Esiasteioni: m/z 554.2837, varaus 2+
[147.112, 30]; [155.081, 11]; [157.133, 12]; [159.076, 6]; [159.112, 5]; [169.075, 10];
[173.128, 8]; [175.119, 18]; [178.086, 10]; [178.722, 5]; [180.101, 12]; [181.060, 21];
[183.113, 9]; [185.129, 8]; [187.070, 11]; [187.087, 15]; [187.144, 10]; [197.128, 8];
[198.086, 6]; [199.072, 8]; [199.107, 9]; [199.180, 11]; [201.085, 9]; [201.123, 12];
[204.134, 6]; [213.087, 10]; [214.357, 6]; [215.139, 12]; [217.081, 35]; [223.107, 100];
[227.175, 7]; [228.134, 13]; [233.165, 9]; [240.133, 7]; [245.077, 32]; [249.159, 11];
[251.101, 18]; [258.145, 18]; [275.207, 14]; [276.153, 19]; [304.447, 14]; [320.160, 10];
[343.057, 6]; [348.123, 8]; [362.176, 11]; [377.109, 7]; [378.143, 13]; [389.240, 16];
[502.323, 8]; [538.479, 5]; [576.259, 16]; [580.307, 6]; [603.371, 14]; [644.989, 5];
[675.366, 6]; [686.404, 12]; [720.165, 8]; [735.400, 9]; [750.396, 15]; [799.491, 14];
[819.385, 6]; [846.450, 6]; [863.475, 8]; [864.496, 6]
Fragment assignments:
ion	m/z
y1	147.112
y2	276.153
y3	389.240
y4	502.323
y5	603.371
y6	750.396
y7	863.475
b2	245.077
y2-H2O	258.145
y6-CH4SO	686.404
y7-CH4SO	799.491
y7-NH3	846.450
a2	217.081
int(LM(ox)T)	362.176
Peptide call: DELM(ox)TILEK, almost certain, 99%
Elemental formula: C47H82N10O18S; Monoisotopic mass: 1106.5529 Da; Precursor mass error: -0.1 ppm; Matched intensity: 29%; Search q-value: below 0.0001; From protein: Origin recognition complex subunit 3 (ORC3, Q9UBD5); Position in protein: 466-474; Protein's organism: Homo sapiens; Residues the ladder does not order: D1-E2

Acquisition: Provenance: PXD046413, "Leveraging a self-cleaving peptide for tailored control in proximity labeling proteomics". Species of origin: Homo sapiens. The sample: material: cells; extract: streptavidin pull-down of biotinylated proteins. The digestion used trypsin. Source instrument: Q Exactive HF. The software merged each recognised isotope cluster into one peak at charge 1.